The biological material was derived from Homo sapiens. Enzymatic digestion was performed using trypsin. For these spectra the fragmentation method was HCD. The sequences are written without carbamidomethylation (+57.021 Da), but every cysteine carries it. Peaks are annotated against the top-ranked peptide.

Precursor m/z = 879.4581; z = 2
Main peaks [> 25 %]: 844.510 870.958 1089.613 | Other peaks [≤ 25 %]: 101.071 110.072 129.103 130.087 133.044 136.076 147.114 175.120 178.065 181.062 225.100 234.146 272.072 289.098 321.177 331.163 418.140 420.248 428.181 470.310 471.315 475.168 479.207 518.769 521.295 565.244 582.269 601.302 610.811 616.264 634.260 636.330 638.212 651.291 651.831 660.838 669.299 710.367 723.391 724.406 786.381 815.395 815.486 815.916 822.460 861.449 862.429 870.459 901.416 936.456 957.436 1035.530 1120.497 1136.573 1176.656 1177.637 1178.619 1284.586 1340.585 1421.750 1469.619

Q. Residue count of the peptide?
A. Residues: 17.

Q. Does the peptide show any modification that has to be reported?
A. No reportable modification.

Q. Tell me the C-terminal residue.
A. Lysine, K.

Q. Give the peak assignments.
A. y11 1089.613, precursor-18^2+i 870.958, y3 321.177, y1-18 129.103, y12 1176.656, b6 669.299, precursor-18^2 870.459, b5 582.269, b6-18 651.291, b14-18^2 710.367, y7 723.391, b5-17 565.244, y8 822.460, y2 234.146, immonium H 110.072, b10 1035.530, b13-18^2 660.838, b9 936.456, y1 147.114, y5 521.295, b11 1136.573, y4 420.248, b4-17 428.181, b3 331.163, y1-17 130.087, int HS 225.100

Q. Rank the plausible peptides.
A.
#1 KSDNHSPAVVTTTVSSK [0.99]